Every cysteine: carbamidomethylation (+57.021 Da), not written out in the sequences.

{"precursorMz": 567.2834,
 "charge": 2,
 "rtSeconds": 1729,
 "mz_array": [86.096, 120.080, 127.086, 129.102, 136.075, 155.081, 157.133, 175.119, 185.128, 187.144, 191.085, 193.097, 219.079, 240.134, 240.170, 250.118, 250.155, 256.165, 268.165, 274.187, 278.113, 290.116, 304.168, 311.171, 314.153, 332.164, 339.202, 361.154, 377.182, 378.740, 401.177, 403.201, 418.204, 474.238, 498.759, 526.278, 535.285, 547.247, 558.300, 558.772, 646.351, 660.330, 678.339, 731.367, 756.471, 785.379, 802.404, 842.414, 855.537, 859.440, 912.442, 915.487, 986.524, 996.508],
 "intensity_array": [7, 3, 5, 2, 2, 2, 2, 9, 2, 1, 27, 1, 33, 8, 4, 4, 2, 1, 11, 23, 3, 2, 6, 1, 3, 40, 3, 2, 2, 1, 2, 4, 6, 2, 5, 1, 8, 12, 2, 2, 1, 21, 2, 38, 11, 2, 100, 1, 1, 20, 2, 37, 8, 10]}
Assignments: y1 175.119, y3 418.204, y4 547.247, y5 660.330, y6 731.367, y7 802.404, y8 915.487, y9 986.524, b2 219.079, b3 332.164, b4 403.201, b5 474.238, y3-NH3 401.177, y7-NH3 785.379, b2-CH4SO 155.081, b3-CH4SO 268.165, b3-H2O 314.153, b4-CH4SO 339.202, a2 191.085, a3 304.168, parent-CH4SO++ 535.285, parent-NH3++ 558.772, AI-CO internal 157.133, AI internal 185.128, AIA internal 256.165, immonium L/I 86.096
Candidate peptides:
* M[+15.9949]AIAALENER	very high, 99%
Elemental formula: C46H80N14O17S | Theoretical neutral mass: 1132.5547 Da | Mass error: -2.1 ppm | Share of listed intensity explained: 76%

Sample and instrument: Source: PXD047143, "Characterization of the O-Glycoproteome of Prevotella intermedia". The sample analysed here came from Prevotella intermedia ATCC 25611 = DSM 20706. Sample details: strain: ATCC 25611. Proteins were proteolysed with trypsin. MS used: Orbitrap Fusion Lumos.